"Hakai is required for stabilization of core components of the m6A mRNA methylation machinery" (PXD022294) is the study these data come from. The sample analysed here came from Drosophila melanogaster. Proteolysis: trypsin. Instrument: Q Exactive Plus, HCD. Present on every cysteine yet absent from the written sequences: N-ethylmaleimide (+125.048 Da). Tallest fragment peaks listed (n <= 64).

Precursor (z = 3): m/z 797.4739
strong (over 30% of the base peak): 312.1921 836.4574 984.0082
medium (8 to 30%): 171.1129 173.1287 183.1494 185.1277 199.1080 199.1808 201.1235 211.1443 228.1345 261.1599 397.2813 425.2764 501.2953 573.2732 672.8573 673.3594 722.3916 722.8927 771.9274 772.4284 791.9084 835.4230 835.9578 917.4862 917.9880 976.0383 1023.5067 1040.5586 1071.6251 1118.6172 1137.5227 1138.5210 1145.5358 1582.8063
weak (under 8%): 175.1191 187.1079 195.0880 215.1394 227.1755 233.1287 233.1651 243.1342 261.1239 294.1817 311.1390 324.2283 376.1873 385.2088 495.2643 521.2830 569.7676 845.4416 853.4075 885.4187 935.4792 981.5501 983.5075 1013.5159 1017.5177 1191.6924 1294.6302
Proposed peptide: HGVVQPLLSFIKPDIPITFLR
Conf.: 90%
Could also be: none found
Molecular formula: C115H184N28O27
Precursor mass error: +4.7 ppm
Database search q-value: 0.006
Source protein: Karyopherin alpha 3 (Kap-alpha3, O76522)
Precursor neutral mass: 2389.400 Da
Residues whose order the peaks leave open: H1-G2, V3-Q5, P6-I11, P13-L20
Peak annotations:
ion	m/z
y1	175.12
y9	1071.63
b2	195.09
b5	521.28
b11	1191.69